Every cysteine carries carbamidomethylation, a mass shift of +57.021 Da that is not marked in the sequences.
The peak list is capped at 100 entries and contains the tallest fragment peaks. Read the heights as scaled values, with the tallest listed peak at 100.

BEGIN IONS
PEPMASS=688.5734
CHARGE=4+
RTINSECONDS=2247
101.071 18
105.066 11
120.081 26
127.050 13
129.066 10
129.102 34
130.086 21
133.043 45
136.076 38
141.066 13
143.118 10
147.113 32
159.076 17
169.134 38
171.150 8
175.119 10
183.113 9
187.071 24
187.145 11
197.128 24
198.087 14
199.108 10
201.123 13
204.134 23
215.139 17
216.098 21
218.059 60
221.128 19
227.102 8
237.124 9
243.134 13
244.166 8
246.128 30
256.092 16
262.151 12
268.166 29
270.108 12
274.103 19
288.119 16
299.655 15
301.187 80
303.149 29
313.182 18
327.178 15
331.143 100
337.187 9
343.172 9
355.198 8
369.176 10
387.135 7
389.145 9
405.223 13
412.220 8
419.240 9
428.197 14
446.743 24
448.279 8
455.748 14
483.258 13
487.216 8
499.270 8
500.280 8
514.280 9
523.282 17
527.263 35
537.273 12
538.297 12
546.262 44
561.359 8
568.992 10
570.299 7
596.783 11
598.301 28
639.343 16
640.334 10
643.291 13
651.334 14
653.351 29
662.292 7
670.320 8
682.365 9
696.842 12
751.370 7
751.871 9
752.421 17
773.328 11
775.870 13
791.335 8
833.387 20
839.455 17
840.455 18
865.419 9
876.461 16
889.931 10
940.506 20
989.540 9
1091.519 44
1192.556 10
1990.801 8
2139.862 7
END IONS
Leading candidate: CGIPVASQCIDGTLSTPECFKEPGK
Posterior probability: 99%
PTMs: only the fixed ones; Molecular formula: C116H187N31O40S3; Theoretical neutral mass: 2750.2714 Da; Protein: Beta-2-glycoprotein 1 (LOC106585643, A0A1S3PIP9); Protein positions: 309-333; Measured neutral mass: 2750.264 Da
Peak assignments: immonium Q at 101.071, immonium F at 120.081, y1-H2O at 129.102, y1-NH3 at 130.086, a1 at 133.043, y1 at 147.113, y2 at 204.134, b2 at 218.059, internal-DGT-H2O at 256.092, internal-GIP at 268.166, internal-DGT at 274.103, y3 at 301.187, a3 at 303.149, b3 at 331.143, internal-KEP-H2O at 337.187, internal-KEP at 355.198, internal-PEC at 387.135, internal-CID at 389.145, y4-H2O at 412.220, b4 at 428.197, internal-PVASQ at 483.258, a5 at 499.270, b5 at 527.263, y9++ at 546.262, y10++ at 596.783, b6 at 598.301, internal-PECFK at 662.292, y12++ at 696.842, y14++ at 775.870, internal-PECFKE at 791.335, y15++ at 833.387, y7 at 865.419, y16++ at 889.931, y9 at 1091.519, y10 at 1192.556

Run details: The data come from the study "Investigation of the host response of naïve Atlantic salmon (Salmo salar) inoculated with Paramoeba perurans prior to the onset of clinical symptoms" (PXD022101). Sample source (organism): Salmo salar. The sample: material: blood serum. Digest: trypsin. Spectra were recorded on Q Exactive using HCD fragmentation.